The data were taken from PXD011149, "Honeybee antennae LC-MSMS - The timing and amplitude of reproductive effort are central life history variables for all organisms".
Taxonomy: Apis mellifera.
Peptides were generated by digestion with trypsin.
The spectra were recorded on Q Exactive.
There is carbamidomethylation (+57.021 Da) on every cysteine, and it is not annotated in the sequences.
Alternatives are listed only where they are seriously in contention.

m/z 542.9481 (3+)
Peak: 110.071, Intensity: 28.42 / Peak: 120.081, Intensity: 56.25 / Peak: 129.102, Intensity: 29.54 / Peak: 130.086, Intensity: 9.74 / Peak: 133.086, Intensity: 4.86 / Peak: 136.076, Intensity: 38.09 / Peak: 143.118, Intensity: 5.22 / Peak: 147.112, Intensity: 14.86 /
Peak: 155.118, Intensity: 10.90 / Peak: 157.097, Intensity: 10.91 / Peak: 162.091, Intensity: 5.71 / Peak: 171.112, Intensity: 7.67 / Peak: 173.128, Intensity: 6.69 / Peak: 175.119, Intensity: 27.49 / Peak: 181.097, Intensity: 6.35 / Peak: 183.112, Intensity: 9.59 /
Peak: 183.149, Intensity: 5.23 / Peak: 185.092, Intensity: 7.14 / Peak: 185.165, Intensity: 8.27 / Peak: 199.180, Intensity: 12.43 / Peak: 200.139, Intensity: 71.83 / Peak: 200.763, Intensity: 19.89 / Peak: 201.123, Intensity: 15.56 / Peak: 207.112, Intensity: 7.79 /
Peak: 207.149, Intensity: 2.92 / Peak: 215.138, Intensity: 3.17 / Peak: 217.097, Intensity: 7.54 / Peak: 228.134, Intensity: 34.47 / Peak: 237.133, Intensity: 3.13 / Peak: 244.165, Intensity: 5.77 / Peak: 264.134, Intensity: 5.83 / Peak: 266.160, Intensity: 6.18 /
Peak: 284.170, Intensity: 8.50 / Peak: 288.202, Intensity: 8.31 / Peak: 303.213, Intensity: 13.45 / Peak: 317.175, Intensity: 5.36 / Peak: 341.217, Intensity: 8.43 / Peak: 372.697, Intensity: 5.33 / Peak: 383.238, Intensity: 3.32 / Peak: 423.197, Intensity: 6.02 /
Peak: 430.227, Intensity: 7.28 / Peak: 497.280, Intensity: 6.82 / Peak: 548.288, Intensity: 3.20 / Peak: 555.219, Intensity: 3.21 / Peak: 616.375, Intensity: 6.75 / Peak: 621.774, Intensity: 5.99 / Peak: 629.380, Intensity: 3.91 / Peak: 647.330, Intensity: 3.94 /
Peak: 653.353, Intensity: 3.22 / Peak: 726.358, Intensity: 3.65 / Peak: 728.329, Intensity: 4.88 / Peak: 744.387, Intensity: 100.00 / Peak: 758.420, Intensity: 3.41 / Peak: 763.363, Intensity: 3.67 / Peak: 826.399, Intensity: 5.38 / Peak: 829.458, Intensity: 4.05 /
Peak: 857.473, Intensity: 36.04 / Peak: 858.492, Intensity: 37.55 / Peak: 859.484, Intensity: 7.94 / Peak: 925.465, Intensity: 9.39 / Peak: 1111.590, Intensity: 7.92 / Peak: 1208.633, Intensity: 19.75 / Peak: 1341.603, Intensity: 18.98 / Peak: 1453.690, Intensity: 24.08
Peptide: FSSPPPNAAEFVVHK
Assignment confidence: 0.99
Lower-ranked matches: none
PTMs: none
Elemental formula: C76H111N19O21
Intensity explained: 24%
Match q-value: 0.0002
Protein: 2-oxoglutarate dehydrogenase, mitochondrial (LOC408286, A0A7M7MPY4)
Protein positions: 633-647
Precursor neutral mass: 1625.822 Da
Residues whose order the peaks leave open: F1-S3, P6-A8, F11-V12
Assignments:
Peak: 110.071, Intensity: 28.42 "immonium H" / Peak: 120.081, Intensity: 56.25 "immonium F" / Peak: 129.102, Intensity: 29.54 "y1-H2O+" / Peak: 130.086, Intensity: 9.74 "y1-NH3+" / Peak: 133.086, Intensity: 4.86 "n/a" / Peak: 136.076, Intensity: 38.09 "n/a" / Peak: 143.118, Intensity: 5.22 "n/a" / Peak: 147.112, Intensity: 14.86 "y1+" /
Peak: 155.118, Intensity: 10.90 "n/a" / Peak: 157.097, Intensity: 10.91 "n/a" / Peak: 162.091, Intensity: 5.71 "n/a" / Peak: 171.112, Intensity: 7.67 "n/a" / Peak: 173.128, Intensity: 6.69 "n/a" / Peak: 175.119, Intensity: 27.49 "n/a" / Peak: 181.097, Intensity: 6.35 "n/a" / Peak: 183.112, Intensity: 9.59 "n/a" /
Peak: 183.149, Intensity: 5.23 "n/a" / Peak: 185.092, Intensity: 7.14 "n/a" / Peak: 185.165, Intensity: 8.27 "n/a" / Peak: 199.180, Intensity: 12.43 "n/a" / Peak: 200.139, Intensity: 71.83 "n/a" / Peak: 200.763, Intensity: 19.89 "n/a" / Peak: 201.123, Intensity: 15.56 "n/a" / Peak: 207.112, Intensity: 7.79 "a2+" /
Peak: 207.149, Intensity: 2.92 "n/a" / Peak: 215.138, Intensity: 3.17 "n/a" / Peak: 217.097, Intensity: 7.54 "b2-H2O+" / Peak: 228.134, Intensity: 34.47 "n/a" / Peak: 237.133, Intensity: 3.13 "n/a" / Peak: 244.165, Intensity: 5.77 "n/a" / Peak: 264.134, Intensity: 5.83 "n/a" / Peak: 266.160, Intensity: 6.18 "y2-H2O+" /
Peak: 284.170, Intensity: 8.50 "y2+" / Peak: 288.202, Intensity: 8.31 "n/a" / Peak: 303.213, Intensity: 13.45 "n/a" / Peak: 317.175, Intensity: 5.36 "n/a" / Peak: 341.217, Intensity: 8.43 "n/a" / Peak: 372.697, Intensity: 5.33 "n/a" / Peak: 383.238, Intensity: 3.32 "y3+" / Peak: 423.197, Intensity: 6.02 "n/a" /
Peak: 430.227, Intensity: 7.28 "n/a" / Peak: 497.280, Intensity: 6.82 "n/a" / Peak: 548.288, Intensity: 3.20 "n/a" / Peak: 555.219, Intensity: 3.21 "n/a" / Peak: 616.375, Intensity: 6.75 "n/a" / Peak: 621.774, Intensity: 5.99 "n/a" / Peak: 629.380, Intensity: 3.91 "y5+" / Peak: 647.330, Intensity: 3.94 "n/a" /
Peak: 653.353, Intensity: 3.22 "y12++" / Peak: 726.358, Intensity: 3.65 "n/a" / Peak: 728.329, Intensity: 4.88 "n/a" / Peak: 744.387, Intensity: 100.00 "n/a" / Peak: 758.420, Intensity: 3.41 "y6+" / Peak: 763.363, Intensity: 3.67 "n/a" / Peak: 826.399, Intensity: 5.38 "n/a" / Peak: 829.458, Intensity: 4.05 "y7+" /
Peak: 857.473, Intensity: 36.04 "n/a" / Peak: 858.492, Intensity: 37.55 "n/a" / Peak: 859.484, Intensity: 7.94 "n/a" / Peak: 925.465, Intensity: 9.39 "n/a" / Peak: 1111.590, Intensity: 7.92 "y10+" / Peak: 1208.633, Intensity: 19.75 "y11+" / Peak: 1341.603, Intensity: 18.98 "n/a" / Peak: 1453.690, Intensity: 24.08 "n/a"